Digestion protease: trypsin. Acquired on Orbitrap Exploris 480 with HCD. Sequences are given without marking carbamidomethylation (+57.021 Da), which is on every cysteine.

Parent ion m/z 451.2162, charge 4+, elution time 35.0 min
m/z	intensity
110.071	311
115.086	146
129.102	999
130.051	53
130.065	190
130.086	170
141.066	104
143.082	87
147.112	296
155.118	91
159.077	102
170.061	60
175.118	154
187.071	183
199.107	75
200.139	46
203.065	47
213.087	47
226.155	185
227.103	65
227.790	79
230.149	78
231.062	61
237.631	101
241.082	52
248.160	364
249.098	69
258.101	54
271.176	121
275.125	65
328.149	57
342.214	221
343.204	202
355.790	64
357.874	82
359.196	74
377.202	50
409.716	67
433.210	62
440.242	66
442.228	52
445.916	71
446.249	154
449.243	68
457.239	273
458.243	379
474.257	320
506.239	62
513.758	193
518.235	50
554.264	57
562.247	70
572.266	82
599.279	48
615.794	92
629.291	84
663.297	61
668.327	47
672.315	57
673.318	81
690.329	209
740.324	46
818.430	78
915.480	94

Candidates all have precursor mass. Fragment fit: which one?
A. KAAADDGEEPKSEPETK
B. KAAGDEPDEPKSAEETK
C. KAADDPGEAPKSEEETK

Candidate A: KAAADDGEEPKSEPETK.

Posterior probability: 99%
Identified fragments:
115.086	AA-CO internal
129.102	y1-H2O
130.086	y1-NH3
143.082	AA internal
147.112	y1
159.077	AD-CO internal
187.071	AD internal
199.107	EP-CO internal
200.139	b2
203.065	DD-CO internal
226.155	PK internal
227.103	EP internal
230.149	y2-H2O
231.062	DD internal
237.631	y4^2
248.160	y2
271.176	b3
328.149	PET internal
342.214	b4
359.196	y3-H2O
377.202	y3
409.716	y7^2
442.228	EPKS internal
449.243	y8-H2O^2
457.239	b5
458.243	y8^2
474.257	y4
513.758	y9-H2O^2
554.264	b6-H2O
572.266	b6
615.794	y11^2
629.291	b7
668.327	PKSEPE internal
672.315	y6-H2O
673.318	y12^2
690.329	y6
740.324	b8-H2O
818.430	y7
915.480	y8